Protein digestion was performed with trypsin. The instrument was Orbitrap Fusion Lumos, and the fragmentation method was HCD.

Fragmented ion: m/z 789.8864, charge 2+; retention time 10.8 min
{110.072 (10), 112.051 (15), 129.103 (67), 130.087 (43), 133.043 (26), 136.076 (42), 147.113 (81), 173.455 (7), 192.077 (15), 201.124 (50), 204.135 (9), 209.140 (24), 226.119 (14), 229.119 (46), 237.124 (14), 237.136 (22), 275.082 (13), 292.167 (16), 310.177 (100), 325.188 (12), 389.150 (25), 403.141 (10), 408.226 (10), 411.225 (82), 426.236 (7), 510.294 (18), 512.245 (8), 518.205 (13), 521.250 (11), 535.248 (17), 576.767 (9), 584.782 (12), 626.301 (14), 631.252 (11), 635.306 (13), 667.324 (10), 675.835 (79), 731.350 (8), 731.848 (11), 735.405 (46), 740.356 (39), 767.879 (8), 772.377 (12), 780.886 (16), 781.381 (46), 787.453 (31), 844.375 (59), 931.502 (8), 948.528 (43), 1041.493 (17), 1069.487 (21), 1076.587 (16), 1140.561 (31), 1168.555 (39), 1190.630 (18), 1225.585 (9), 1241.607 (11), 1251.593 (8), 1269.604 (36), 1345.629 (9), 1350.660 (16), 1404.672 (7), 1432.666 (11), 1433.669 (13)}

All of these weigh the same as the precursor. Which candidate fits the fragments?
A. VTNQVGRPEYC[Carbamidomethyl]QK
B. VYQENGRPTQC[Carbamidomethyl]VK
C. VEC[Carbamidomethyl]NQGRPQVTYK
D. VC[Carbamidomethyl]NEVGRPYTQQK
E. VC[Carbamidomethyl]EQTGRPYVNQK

VEC[Carbamidomethyl]NQGRPQVTYK, labeled C. Matched b and y ions per candidate: 4 for A, 4 for B, 22 for C, 4 for D and 5 for E.

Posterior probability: 99%
Assigned peaks: 147.11 is y1; 310.18 is y2; 411.23 is y3; 510.29 is y4; 735.41 is y6; 948.53 is y8; 1076.59 is y9; 1190.63 is y10; 1350.66 is y11; 675.84 is y11++; 740.36 is y12++; 229.12 is b2; 389.15 is b3; 631.25 is b5; 844.38 is b7; 1069.49 is b9; 535.25 is b9++; 1168.56 is b10; 584.78 is b10++; 1269.60 is b11; 635.31 is b11++; 1432.67 is b12; 129.10 is y1-H2O; 130.09 is y1-NH3; 292.17 is y2-H2O; 931.50 is y8-NH3; 667.32 is y11-NH3++; 731.35 is y12-H2O++; 731.85 is y12-NH3++; 1251.59 is b11-H2O; 626.30 is b11-H2O++; 201.12 is a2; 1041.49 is a9; 1140.56 is a10; 1241.61 is a11; 1404.67 is a12; 780.89 is p-H2O++; 781.38 is p-NH3++; 226.12 is int. PQ; 275.08 is int. C[Carbamidomethyl]N; 325.19 is int. PQV; 403.14 is int. C[Carbamidomethyl]NQ; 426.24 is int. PQVT; 133.04 is Imm-C(cam); 136.08 is Imm-Y; 1433.67 is b12 iso1